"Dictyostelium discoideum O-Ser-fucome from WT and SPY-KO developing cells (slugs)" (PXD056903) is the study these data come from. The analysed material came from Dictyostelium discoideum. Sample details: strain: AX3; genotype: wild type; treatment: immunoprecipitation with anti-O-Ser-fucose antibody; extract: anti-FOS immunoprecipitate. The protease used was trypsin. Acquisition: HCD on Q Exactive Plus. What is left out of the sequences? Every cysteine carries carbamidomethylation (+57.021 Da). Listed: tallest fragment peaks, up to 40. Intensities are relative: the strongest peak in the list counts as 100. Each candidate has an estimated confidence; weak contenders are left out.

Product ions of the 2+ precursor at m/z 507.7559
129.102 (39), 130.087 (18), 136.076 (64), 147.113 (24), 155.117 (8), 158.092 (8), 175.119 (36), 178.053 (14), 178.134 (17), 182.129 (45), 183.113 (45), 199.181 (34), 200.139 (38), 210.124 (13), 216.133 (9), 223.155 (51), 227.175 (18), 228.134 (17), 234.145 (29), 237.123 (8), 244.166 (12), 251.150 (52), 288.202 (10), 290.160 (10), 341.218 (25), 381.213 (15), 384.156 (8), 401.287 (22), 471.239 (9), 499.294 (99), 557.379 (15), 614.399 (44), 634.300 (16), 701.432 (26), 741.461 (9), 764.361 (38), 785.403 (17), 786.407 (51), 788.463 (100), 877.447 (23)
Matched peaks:
m/z 147.113: y1 +K
m/z 234.145: y2 +S
m/z 381.213: y3 +F
m/z 764.361: y6 +GYY
m/z 877.447: y7 +L
m/z 251.150: b2 +HL
m/z 471.239: b4 +GY
m/z 634.300: b5 +Y
m/z 129.102: y1-H2O
m/z 130.087: y1-NH3
m/z 216.133: y2-H2O
m/z 290.160: b3-H2O
m/z 223.155: a2
m/z 384.156: int(GYY)
m/z 136.076: imm Y
ID: HLGYYFSK (very high)
Mods: none
Calculated monoisotopic mass: 1013.4971 Da
Mass error: +0.2 ppm
Backbone bonds with an ion: 6 of 7
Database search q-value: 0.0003
Precursor neutral mass: 1013.497 Da
Residues whose order the peaks leave open: G3-Y4